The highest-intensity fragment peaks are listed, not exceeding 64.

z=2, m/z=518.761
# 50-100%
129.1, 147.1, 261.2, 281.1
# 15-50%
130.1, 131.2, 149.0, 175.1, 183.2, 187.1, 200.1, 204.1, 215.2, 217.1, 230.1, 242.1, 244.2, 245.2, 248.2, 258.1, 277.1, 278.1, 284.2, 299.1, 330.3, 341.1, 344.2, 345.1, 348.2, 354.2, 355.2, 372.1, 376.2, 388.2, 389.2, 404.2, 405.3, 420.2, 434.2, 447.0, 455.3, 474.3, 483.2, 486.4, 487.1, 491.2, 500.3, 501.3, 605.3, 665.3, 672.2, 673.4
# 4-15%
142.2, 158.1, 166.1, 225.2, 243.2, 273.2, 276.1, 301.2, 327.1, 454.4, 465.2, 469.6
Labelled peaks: y1-H2O+ at 129.1 | y2+ at 261.2 | y1+ at 147.1 | b4-NH3+ at 355.2 | y5+ at 665.3 | b2-NH3+ at 183.2 | y3+ at 348.2 | b2+ at 200.1 | b4+ at 372.1 | b4-H2O+ at 354.2
Match: QAATM[Oxidation]K[Acetyl]SNK
Estimated confidence: 0.95
Calculated monoisotopic mass: 1035.5019 Da; Backbone bonds with an ion: 5 of 8; Residues the ladder does not order: Q1-A2, A3-T4, M5-K6

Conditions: Organism(s): Rattus norvegicus. Sample conditions: strain: Sprague Dawley; material: ventral tegmental area tissue; extract: RIPA lysate, SDS-PAGE in-gel trypsin digest. Instrument: Orbitrap Fusion Lumos. MS2 resolution: low (0.5 m/z tolerance).